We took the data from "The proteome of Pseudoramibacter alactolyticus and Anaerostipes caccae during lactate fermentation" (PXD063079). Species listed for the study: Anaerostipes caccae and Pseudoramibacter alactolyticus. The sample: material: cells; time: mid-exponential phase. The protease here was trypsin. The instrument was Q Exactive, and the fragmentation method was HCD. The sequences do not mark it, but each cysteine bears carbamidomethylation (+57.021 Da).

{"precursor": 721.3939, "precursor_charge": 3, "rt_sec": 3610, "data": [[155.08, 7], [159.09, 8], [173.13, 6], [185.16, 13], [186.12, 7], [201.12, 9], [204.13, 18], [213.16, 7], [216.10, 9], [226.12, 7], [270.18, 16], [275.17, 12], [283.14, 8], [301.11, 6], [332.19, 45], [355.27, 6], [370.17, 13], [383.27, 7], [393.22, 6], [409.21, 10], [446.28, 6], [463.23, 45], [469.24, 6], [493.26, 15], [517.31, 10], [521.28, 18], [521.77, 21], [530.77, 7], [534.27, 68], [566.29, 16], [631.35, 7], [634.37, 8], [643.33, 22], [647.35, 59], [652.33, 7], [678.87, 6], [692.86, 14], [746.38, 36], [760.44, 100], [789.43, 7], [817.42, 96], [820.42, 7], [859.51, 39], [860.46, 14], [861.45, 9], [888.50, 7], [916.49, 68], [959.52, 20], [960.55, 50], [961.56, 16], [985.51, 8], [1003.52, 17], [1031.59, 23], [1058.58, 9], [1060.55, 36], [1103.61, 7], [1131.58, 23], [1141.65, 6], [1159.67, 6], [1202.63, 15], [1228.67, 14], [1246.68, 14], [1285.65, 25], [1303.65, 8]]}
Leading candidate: KGIFAGGDAVSGAATVILAMGAGK (99%)
Calculated mass: 2161.1565 Da | Intensity explained: 83% | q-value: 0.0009 | Protein: Glutamate synthase (NADPH), homotetrameric (gltA, E6MJA8) | Precursor neutral mass: 2161.160 Da
Assigned peaks:
204.13 → y2
275.17 → y3
332.19 → y4
463.23 → y5
534.27 → y6
647.35 → y7
760.44 → y8
859.51 → y9
960.55 → y10
1031.59 → y11
1246.68 → y14
186.12 → b2
446.28 → b4
517.31 → b5
631.35 → b7
746.38 → b8
817.42 → b9
409.21 → b9 2+
916.49 → b10
1003.52 → b11
1060.55 → b12
530.77 → b12 2+
1131.58 → b13
566.29 → b13 2+
1202.63 → b14
1303.65 → b15
652.33 → b15 2+
1141.65 → y13-H2O
1228.67 → y14-H2O
985.51 → b11-H2O
493.26 → b11-H2O 2+
521.77 → b12-H2O 2+
1285.65 → b15-H2O
643.33 → b15-H2O 2+
692.86 → b16-H2O 2+
789.43 → a9
173.13 → internal-TV-CO
185.16 → internal-VI-CO
201.12 → internal-TV
213.16 → internal-VI
216.10 → internal-SGA
301.11 → internal-AGGD